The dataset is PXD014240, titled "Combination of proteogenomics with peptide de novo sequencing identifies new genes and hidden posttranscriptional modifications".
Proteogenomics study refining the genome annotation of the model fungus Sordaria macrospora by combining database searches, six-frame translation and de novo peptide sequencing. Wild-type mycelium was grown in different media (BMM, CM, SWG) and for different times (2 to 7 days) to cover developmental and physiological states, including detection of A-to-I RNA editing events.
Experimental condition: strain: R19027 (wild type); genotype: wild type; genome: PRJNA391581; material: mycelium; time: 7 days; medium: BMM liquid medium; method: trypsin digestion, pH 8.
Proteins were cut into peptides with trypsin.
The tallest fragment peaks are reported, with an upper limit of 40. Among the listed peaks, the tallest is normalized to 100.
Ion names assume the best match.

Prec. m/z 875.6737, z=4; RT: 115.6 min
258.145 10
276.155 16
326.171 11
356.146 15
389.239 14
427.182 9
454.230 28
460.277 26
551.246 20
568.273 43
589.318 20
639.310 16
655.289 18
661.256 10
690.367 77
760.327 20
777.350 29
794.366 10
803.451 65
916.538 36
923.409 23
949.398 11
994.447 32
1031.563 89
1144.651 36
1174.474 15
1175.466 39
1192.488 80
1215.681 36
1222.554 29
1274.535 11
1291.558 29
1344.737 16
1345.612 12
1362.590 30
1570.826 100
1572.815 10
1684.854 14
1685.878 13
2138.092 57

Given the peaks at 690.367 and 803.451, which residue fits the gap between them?
Difference 113.084, in line with leucine or isoleucine (L/I) (residue mass 113.084).

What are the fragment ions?
* 258.145 = y2-H2O
* 276.155 = y2
* 326.171 = internal PDI
* 356.146 = internal PEE
* 389.239 = y3
* 427.182 = internal PEEA
* 454.230 = internal PDIQ
* 460.277 = y4
* 568.273 = internal PDIQN
* 589.318 = y5
* 655.289 = internal PEEALD
* 661.256 = b7-NH3
* 690.367 = y6
* 760.327 = b8-NH3
* 777.350 = b8
* 803.451 = y7
* 916.538 = y8
* 949.398 = b10
* 1031.563 = y9
* 1144.651 = y10
* 1174.474 = b13-H2O
* 1175.466 = b13-NH3
* 1192.488 = b13
* 1215.681 = y11
* 1274.535 = b14-NH3
* 1291.558 = b14
* 1344.737 = y12
* 1362.590 = b15
* 1570.826 = y14
* 1684.854 = y15
* 2138.092 = y19

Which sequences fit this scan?
YGQSAGNVGDEGGVAPDIQNPEEALDLITEAIEK
Confidence in the match: confident, 99%
Also possible: nothing close